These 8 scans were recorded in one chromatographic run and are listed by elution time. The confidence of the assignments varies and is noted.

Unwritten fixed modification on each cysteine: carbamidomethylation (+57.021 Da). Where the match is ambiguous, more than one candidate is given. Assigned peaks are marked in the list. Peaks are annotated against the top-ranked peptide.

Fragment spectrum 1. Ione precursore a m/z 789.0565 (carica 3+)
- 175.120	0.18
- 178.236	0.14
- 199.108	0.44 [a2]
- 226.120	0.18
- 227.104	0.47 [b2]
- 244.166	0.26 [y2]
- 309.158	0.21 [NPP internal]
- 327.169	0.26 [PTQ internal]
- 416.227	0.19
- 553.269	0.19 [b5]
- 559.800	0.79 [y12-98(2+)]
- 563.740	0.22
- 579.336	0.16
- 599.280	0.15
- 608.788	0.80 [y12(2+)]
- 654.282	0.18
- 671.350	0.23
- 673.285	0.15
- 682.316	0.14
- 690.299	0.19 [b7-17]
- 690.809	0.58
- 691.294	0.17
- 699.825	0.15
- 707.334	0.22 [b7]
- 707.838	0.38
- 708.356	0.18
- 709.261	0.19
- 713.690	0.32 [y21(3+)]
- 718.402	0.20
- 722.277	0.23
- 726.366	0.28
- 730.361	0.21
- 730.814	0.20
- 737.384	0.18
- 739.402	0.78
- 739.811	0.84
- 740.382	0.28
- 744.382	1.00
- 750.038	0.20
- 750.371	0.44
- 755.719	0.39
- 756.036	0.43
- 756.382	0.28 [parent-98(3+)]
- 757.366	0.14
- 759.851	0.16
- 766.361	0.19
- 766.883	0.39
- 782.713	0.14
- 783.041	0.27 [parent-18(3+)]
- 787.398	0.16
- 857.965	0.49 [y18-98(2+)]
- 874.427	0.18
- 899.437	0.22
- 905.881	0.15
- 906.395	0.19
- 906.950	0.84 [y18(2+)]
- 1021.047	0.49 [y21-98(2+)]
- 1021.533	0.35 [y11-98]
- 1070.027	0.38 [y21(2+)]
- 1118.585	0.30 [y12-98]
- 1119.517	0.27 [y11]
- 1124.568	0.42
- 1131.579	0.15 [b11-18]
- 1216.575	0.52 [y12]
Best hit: PEPTQPGTVKNPPEAATAPAS(+79.97)PK
How sure: likely
Other contenders: PEPTQPGTVKNPPEAAT(+79.97)APASPK (long shot)
These differ only in where the modification sits.

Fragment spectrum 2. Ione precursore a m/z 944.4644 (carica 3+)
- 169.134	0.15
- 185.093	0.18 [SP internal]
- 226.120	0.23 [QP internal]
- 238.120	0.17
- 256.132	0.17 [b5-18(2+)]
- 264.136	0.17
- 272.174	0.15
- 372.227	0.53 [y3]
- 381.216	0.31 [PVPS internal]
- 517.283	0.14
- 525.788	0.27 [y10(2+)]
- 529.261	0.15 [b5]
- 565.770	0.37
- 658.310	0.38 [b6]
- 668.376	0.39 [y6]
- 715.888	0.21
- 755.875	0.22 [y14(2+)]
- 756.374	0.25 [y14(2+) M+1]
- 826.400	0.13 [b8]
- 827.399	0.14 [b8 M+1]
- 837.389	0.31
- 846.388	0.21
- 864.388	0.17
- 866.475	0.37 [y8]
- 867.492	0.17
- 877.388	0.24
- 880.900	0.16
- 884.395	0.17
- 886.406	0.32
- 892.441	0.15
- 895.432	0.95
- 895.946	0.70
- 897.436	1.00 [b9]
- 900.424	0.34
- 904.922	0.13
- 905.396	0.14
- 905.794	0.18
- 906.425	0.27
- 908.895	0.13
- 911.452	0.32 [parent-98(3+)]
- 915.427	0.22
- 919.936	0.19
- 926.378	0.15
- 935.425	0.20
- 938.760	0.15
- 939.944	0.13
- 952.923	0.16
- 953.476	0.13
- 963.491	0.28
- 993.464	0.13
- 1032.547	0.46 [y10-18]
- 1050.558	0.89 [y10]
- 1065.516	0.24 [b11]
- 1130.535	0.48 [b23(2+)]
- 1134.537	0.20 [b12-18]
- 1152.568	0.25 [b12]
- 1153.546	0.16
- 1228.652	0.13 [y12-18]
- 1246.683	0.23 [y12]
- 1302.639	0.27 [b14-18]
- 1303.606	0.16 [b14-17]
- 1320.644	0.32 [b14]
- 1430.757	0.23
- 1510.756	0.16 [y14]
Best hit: AAEEKEPAAPASPAPS(+79.97)PVPSPTPAQPQK at M+1
How sure: toss-up
Other contenders: AAEEKEPAAPASPAPSPVPS(+79.97)PTPAQPQK at M+1 (long shot); AAEEKEPAAPAS(+79.97)PAPSPVPSPTPAQPQK at M+1 (long shot)
These differ only in where the modification sits.

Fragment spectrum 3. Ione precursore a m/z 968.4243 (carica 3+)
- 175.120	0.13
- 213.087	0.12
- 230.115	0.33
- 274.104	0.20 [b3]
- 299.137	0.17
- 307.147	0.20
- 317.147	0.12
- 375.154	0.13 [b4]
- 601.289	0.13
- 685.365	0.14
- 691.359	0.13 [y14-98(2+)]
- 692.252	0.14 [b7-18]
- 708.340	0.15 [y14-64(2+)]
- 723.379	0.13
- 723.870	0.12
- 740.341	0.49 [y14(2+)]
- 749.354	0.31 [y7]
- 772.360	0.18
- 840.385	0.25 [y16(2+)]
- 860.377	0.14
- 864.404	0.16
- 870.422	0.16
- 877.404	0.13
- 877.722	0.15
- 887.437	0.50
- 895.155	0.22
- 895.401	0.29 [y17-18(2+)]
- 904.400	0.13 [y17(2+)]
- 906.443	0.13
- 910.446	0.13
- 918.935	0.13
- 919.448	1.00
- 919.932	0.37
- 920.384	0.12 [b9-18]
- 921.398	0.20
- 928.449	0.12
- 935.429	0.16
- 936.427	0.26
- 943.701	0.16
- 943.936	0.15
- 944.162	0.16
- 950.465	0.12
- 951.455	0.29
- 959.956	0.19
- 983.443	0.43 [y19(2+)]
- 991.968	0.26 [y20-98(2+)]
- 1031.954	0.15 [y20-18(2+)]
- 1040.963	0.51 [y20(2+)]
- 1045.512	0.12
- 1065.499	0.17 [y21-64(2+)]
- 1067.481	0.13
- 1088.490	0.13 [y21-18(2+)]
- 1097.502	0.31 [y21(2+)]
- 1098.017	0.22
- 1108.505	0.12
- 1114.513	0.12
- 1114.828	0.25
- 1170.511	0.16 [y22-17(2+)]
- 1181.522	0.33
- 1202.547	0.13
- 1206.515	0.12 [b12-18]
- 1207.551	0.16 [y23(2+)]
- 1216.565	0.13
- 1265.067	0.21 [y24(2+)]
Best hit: SGETN(+0.98)GYLDGTQAEPAAGPRT(+79.97)PETAM(+15.99)GK
How sure: very likely
Other contenders: none found
Chemical formula: C116H184N33O50PS
Intensity explained: 37%
Bonds covered: 10 of 27

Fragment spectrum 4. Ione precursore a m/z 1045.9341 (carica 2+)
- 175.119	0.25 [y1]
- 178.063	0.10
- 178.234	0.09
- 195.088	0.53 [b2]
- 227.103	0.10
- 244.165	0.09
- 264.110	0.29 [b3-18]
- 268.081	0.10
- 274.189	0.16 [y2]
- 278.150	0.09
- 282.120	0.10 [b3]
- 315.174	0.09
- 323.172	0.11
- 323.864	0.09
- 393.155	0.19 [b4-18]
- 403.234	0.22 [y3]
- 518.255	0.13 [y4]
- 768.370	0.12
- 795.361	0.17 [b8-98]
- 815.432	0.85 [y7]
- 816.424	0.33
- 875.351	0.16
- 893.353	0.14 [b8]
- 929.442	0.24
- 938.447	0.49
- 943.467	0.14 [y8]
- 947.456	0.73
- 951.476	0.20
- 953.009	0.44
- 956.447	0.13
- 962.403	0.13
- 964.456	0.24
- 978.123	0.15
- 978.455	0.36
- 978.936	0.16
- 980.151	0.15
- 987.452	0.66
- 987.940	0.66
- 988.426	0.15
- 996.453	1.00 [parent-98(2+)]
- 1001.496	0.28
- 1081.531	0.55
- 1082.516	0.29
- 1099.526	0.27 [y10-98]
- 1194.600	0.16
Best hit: GHSETS(+79.97)TLSS(+79.97)QPSIDEVR at M+1
How sure: long shot
Other contenders: GHSETS(+79.97)TLS(+79.97)SQPSIDEVR at M+1 (long shot); GHSET(+79.97)STLSS(+79.97)QPSIDEVR at M+1 (long shot); GHSET(+79.97)STLS(+79.97)SQPSIDEVR at M+1 (long shot)
These differ only in where the modification sits.

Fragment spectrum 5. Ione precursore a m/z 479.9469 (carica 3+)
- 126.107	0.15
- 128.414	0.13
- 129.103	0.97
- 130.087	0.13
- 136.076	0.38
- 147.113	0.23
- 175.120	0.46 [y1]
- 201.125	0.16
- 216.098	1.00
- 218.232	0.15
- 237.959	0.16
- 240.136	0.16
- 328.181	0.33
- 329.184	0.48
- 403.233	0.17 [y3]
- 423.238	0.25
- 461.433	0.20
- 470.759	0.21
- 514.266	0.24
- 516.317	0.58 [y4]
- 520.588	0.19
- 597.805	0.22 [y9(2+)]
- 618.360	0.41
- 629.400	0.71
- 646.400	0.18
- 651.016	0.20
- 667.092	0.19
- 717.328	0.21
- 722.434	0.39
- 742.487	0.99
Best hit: KIT(+79.97)ELRVIDLR at M+2
How sure: toss-up
Other contenders: KPEIGHIFLLDR (long shot)
The evidence is split between these peptides.

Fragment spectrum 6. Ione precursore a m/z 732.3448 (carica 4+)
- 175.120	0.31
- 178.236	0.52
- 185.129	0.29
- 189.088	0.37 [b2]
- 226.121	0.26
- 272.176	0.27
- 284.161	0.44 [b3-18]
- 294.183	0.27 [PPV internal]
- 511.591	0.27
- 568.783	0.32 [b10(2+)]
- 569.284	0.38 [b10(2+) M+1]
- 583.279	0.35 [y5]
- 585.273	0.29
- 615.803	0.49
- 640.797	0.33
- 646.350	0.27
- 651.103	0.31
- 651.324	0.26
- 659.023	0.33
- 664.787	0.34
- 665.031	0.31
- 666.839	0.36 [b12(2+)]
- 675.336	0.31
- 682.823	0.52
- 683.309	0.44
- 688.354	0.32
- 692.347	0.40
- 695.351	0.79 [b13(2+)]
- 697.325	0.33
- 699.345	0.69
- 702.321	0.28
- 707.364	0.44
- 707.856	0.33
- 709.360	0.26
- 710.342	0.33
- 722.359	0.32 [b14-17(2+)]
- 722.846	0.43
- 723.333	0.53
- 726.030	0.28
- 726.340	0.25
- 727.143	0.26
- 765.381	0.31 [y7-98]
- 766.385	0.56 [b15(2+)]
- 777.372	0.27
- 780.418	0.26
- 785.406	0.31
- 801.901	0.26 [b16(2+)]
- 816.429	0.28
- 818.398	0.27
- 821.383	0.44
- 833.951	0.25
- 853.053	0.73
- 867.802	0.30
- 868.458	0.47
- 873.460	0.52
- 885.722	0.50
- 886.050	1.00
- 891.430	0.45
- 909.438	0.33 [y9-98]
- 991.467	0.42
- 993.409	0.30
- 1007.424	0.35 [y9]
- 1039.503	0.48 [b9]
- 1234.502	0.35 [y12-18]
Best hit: TSLPQHVM(+15.99)EPPVGAAAAGTSGSS(+79.97)LDSFSK at M+1
How sure: likely
Other contenders: TSLPQHVM(+15.99)EPPVGAAAAGTSGSSLDSFS(+79.97)K at M+1 (long shot); TSLPQHVM(+15.99)EPPVGAAAAGTSGS(+79.97)SLDSFSK at M+1 (long shot)
These differ only in where the modification sits.

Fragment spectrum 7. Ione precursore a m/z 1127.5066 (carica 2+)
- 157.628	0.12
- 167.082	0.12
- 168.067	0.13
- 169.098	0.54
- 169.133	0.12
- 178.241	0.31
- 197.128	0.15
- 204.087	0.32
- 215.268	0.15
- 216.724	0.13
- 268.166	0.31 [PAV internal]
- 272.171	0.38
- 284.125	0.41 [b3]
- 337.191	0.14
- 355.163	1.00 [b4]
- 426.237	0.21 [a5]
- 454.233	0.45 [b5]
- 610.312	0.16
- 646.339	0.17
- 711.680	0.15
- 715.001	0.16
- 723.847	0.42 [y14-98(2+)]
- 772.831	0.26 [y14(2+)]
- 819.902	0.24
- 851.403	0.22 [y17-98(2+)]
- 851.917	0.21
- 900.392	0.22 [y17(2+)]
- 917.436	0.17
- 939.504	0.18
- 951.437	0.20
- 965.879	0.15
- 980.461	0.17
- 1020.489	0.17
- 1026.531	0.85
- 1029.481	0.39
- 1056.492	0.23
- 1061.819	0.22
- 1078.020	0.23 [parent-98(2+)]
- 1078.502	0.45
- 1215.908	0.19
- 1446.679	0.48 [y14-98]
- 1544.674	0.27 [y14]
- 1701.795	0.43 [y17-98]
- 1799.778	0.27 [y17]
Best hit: DAPAVPSAPPSYEEATS(+79.97)GEGLK at M+1
How sure: long shot
Other contenders: DAPAVPSAPPSYEEAT(+79.97)SGEGLK at M+1 (long shot); DAPAVPSAPPS(+79.97)YEEATSGEGLK at M+1 (long shot)
These differ only in where the modification sits.

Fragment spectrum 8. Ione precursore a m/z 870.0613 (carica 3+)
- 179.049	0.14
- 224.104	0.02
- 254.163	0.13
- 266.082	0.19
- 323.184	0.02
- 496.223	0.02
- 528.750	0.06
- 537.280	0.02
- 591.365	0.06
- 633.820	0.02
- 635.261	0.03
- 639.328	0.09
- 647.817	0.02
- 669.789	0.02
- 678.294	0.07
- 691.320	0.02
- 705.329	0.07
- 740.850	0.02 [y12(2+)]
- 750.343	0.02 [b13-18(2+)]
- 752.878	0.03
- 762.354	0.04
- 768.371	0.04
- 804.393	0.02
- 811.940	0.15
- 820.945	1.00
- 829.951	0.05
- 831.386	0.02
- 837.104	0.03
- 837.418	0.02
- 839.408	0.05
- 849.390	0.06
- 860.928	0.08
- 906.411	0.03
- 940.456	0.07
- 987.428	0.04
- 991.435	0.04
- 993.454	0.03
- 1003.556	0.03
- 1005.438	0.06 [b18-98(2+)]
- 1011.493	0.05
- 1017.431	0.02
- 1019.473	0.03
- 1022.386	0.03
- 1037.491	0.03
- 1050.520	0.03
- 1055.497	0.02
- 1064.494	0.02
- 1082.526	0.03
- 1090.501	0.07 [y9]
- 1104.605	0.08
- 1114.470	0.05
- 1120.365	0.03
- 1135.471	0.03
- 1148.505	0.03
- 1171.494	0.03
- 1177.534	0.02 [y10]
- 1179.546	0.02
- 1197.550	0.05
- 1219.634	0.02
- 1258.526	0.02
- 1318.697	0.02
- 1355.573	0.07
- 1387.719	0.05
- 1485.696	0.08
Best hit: GVTEAIQNFS(+79.97)FRSQEDMSEPVR at M+1
How sure: long shot
Other contenders: GVT(+79.97)EAIQNFSFRSQEDMSEPVR at M+1 (long shot); GVTEAIQNFSFRSQEDMS(+79.97)EPVR at M+1 (long shot)
These differ only in where the modification sits.

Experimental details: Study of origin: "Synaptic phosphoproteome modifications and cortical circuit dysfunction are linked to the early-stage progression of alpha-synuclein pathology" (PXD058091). The sample was taken from Mus musculus. Proteins were proteolysed with trypsin. For these measurements the instrument was Orbitrap Fusion Lumos and fragmentation was done by HCD.